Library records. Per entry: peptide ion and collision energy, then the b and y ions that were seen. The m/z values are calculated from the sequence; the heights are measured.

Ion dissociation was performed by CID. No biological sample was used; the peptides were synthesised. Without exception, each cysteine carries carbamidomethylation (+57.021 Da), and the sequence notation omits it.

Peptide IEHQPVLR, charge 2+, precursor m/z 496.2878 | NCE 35
175.12 , 26 "y1"
243.13 , 30 "b2"
288.20 , 17 "y2"
303.16 , 16 "b5++"
306.70 , 4 "y5++"
352.69 , 1 "b6++"
375.22 , 1000 "y6++"
380.19 , 119 "b3"
387.27 , 11 "y3"
409.23 , 4 "b7++"
439.75 , 91 "y7++"
484.32 , 391 "y4"
508.25 , 109 "b4"
605.30 , 16 "b5"
612.38 , 215 "y5"
704.37 , 13 "b6"
749.44 , 141 "y6"
817.46 , 33 "b7"
878.48 , 8 "y7"

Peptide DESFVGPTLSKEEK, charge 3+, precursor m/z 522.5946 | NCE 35
245.08 , 152 "b2"
276.16 , 18 "y2"
310.67 , 1 "y5++"
332.11 , 32 "b3"
367.21 , 1 "y6++"
405.20 , 2 "y3"
466.26 , 23 "y8++"
479.18 , 21 "b4"
494.77 , 259 "y9++"
533.29 , 2 "y4"
544.30 , 189 "y10++"
578.25 , 33 "b5"
581.29 , 1 "b11++"
617.84 , 112 "y11++"
620.33 , 2 "y5"
635.27 , 2 "b6"
645.81 , 12 "b12++"
661.35 , 1000 "y12++"
710.34 , 2 "b13++"
725.87 , 2 "y13++"
732.32 , 1 "b7"
733.41 , 1 "y6"
833.37 , 1 "b8"
834.46 , 1 "y7"
931.51 , 1 "y8"
946.45 , 1 "b9"
988.53 , 1 "y9"
1234.67 , 1 "y11"

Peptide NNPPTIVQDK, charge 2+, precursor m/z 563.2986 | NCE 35
229.09 , 174 "b2"
262.14 , 12 "y2"
326.15 , 37 "b3"
352.20 , 1 "y6++"
390.20 , 34 "y3"
400.73 , 9 "y7++"
423.20 , 2 "b4"
449.26 , 1000 "y8++"
489.27 , 96 "y4"
506.28 , 1 "y9++"
524.25 , 12 "b5"
602.35 , 43 "y5"
637.33 , 19 "b6"
703.40 , 13 "y6"
736.40 , 32 "b7"
800.45 , 111 "y7"
864.46 , 7 "b8"
897.50 , 790 "y8"
979.48 , 6 "b9"
1011.55 , 1 "y9"